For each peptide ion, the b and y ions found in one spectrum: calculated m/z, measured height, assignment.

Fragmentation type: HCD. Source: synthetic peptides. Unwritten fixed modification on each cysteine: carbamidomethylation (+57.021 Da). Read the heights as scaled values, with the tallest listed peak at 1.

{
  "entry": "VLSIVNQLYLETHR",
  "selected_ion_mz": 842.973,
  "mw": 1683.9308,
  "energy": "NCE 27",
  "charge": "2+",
  "moz": [175.119,213.160,300.192,312.178,413.226,413.276,512.344,542.268,636.838,655.352,693.380,736.896,754.446,818.416,867.530,931.500,1059.558,1173.601,1272.670,1472.786],
  "intensity": [0.480,0.341,0.601,0.129,0.396,0.250,0.185,0.412,0.169,0.443,0.167,0.596,0.132,0.895,0.098,0.562,0.284,1.000,0.660,0.290],
  "assignment": ["y1+","b2+","b3+","y2+","y3+","b4+","b5+","y4+","y10++","y5+","y11++","y12++","b7+","y6+","b8+","y7+","y8+","y9+","y10+","y12+"]
}

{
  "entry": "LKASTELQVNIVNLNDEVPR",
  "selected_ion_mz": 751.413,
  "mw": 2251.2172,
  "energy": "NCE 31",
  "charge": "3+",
  "moz": [175.119,186.124,242.186,272.172,436.248,500.283,542.803,599.346,615.310,630.346,729.353,743.430,842.437,871.488,941.499,956.480,970.557,1055.548,1084.600,1168.632,1197.684,1282.675],
  "intensity": [0.146,0.032,0.048,0.188,0.057,0.100,0.066,0.085,0.072,0.067,0.248,0.068,0.157,0.110,1.000,0.420,0.086,0.244,0.115,0.051,0.060,0.050],
  "assignment": ["y1+","y3++","b2+","y2+","b8++","y4+","b10++","b11++","y5+","b6+","y6+","b7+","y7+","b8+","b17++","y8+","b9+","y9+","b10+","y10+","b11+","y11+"]
}

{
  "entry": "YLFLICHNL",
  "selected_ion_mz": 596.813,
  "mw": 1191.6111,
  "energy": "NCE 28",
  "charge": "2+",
  "moz": [132.102,246.145,277.155,383.204,424.223,458.739,537.307,543.234,656.318,769.403,916.471,1029.555],
  "intensity": [0.046,0.032,0.658,0.242,0.264,0.070,0.069,0.374,0.425,0.358,1.000,0.086],
  "assignment": ["y1+","y2+","b2+","y3+","b3+","y7++","b4+","y4+","y5+","y6+","y7+","y8+"]
}

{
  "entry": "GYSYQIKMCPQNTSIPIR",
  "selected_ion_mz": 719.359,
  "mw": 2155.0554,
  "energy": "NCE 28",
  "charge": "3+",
  "moz": [175.119,221.092,308.124,385.256,498.340,513.291,585.372,593.306,599.246,686.420,712.330,722.874,779.416,800.462,843.445,924.977,928.521,968.493,971.466,1025.574,1131.496,1185.604,1316.645,1444.740],
  "intensity": [0.286,0.586,0.463,0.902,0.268,0.534,0.751,0.195,0.063,0.547,0.172,0.884,0.924,0.974,0.607,0.584,0.068,1.000,0.166,0.598,0.340,0.245,0.219,0.062],
  "assignment": ["y1+","b2+","b3+","y3+","y4+","y9++","y5+","y10++","b5+","y6+","b6+","y12++","y13++","y7+","y14++","y15++","y8+","y16++","b8+","y9+","b9+","y10+","y11+","y12+"]
}

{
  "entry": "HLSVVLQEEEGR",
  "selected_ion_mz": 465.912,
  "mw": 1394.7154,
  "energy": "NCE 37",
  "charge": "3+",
  "moz": [175.119,232.140,251.150,338.182,361.183,437.251,490.226,536.319,619.268,649.403,747.327],
  "intensity": [0.244,0.667,1.000,0.367,0.546,0.762,0.448,0.719,0.711,0.128,0.272],
  "assignment": ["y1+","y2+","b2+","b3+","y3+","b4+","y4+","b5+","y5+","b6+","y6+"]
}

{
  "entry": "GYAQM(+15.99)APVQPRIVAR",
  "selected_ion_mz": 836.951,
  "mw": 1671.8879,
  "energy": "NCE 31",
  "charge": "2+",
  "moz": [175.119,221.092,292.129,420.188,518.325,553.843,567.223,711.462,1035.642,1498.783],
  "intensity": [1.000,0.148,0.302,0.118,0.536,0.301,0.114,0.118,0.278,0.301],
  "assignment": ["y1+","b2+","b3+","b4+","y9++","y10++","b5+","y6+","y9+","b14+"]
}

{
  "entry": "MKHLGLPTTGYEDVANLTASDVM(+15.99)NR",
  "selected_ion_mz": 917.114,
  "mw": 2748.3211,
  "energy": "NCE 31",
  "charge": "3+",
  "moz": [175.119,199.104,260.143,289.162,397.202,436.197,510.286,535.266,567.307,600.316,650.293,664.837,680.391,722.350,737.325,771.885,777.444,807.403,808.362,878.492,909.409,920.967,979.539,1022.494,1036.561,1120.529,1136.536,1207.574,1245.600,1443.694,1542.762,1613.799],
  "intensity": [0.204,0.093,0.049,0.051,0.057,0.070,0.141,0.247,0.043,0.084,0.186,0.065,0.389,0.473,0.518,0.246,0.045,0.188,0.585,0.053,1.000,0.079,0.076,0.221,0.074,0.039,0.265,0.222,0.069,0.119,0.053,0.053],
  "assignment": ["y1+","b3++","b2+","y2+","b3+","y3+","b4+","y4+","b5+","b11++","y5+","b12++","b6+","b13++","y6+","b14++","b7+","b15++","y7+","b8+","y8+","b17++","b9+","y9+","b10+","y21++","y10+","y11+","y23++","b13+","b14+","b15+"]
}

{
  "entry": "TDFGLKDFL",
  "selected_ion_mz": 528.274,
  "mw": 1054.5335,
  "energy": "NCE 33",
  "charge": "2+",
  "moz": [132.102,217.082,279.170,364.150,389.193,394.197,420.237,421.172,522.292,635.376,662.351,692.398,777.378,839.466,924.446,954.493],
  "intensity": [0.379,1.000,0.086,0.057,0.014,0.010,0.058,0.094,0.503,0.174,0.022,0.587,0.226,0.470,0.119,0.085],
  "assignment": ["y1+","b2+","y2+","b3+","b7++","y3+","y7++","b4+","y4+","y5+","b6+","y6+","b7+","y7+","b8+","y8+"]
}

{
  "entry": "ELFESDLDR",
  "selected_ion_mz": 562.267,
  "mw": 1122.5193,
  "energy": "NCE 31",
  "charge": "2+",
  "moz": [175.119,243.134,290.146,367.669,390.202,403.230,441.204,518.257,605.289,734.332,881.400,994.484],
  "intensity": [0.173,0.246,0.073,0.005,0.029,0.231,0.045,0.180,1.000,0.732,0.893,0.020],
  "assignment": ["y1+","b2+","y2+","y6++","b3+","y3+","y7++","y4+","y5+","y6+","y7+","y8+"]
}

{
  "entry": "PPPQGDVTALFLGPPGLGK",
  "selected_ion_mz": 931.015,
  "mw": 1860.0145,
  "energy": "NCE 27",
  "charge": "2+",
  "moz": [147.113,195.113,204.134,317.218,420.224,471.293,568.345,592.273,625.367,691.341,738.451,792.389,833.962,863.426,882.488,885.519,976.510,998.603,1069.641,1123.578,1170.688,1236.662,1269.757,1293.684,1384.783,1390.737,1441.805,1544.811,1569.864,1657.895,1666.916,1763.969],
  "intensity": [0.008,0.062,0.044,0.017,0.025,0.035,0.181,0.073,0.198,0.025,0.071,0.016,0.395,0.035,1.000,0.074,0.063,0.038,0.032,0.047,0.040,0.125,0.070,0.115,0.009,0.012,0.041,0.008,0.011,0.016,0.131,0.009],
  "assignment": ["y1+","b2+","y2+","y3+","b4+","y5+","y6+","b6+","y7+","b7+","y8+","b8+","y17++","b9+","y18++","y9+","b10+","y10+","y11+","b11+","y12+","b12+","y13+","b13+","y14+","b14+","y15+","b16+","y16+","b17+","y17+","y18+"]
}